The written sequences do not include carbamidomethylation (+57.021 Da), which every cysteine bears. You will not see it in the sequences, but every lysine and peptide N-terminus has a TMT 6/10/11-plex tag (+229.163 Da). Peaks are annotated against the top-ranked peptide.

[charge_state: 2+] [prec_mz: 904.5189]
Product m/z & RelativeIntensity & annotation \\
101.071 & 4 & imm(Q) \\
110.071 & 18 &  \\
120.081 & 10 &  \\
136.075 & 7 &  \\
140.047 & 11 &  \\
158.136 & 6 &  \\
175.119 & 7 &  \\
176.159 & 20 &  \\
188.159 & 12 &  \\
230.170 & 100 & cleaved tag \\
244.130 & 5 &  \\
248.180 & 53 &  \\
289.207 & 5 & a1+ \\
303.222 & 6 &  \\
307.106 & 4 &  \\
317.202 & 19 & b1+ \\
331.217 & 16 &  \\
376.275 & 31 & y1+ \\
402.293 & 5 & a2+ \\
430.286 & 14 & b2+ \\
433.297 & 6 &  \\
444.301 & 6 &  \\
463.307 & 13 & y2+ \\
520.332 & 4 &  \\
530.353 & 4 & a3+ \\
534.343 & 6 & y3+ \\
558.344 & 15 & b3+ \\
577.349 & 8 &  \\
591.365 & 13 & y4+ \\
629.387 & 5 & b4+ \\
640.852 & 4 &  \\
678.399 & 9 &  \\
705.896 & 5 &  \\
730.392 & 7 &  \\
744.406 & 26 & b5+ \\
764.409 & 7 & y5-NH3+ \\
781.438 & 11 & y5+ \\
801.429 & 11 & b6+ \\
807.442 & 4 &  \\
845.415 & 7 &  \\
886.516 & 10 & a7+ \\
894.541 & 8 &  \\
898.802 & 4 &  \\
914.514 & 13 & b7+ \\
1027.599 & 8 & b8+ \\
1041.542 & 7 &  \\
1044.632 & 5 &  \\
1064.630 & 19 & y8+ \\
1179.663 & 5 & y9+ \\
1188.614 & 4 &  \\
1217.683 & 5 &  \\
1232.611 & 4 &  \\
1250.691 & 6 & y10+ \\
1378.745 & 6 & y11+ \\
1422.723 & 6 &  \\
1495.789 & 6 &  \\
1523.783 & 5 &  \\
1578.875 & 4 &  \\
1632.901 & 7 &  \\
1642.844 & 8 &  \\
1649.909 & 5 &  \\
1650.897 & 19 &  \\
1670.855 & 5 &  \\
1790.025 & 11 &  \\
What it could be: {"SIQADGLLW[Trp->Kynurenin]GASK": 0.90}
Mods: oxidation to kynurenine on W9; Precursor mass error: -0.7 ppm; Measured neutral mass: 1807.023 Da

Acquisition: Species: Nematostella vectensis. The proteins underwent trypsin digestion. The instrument in this experiment was Q Exactive.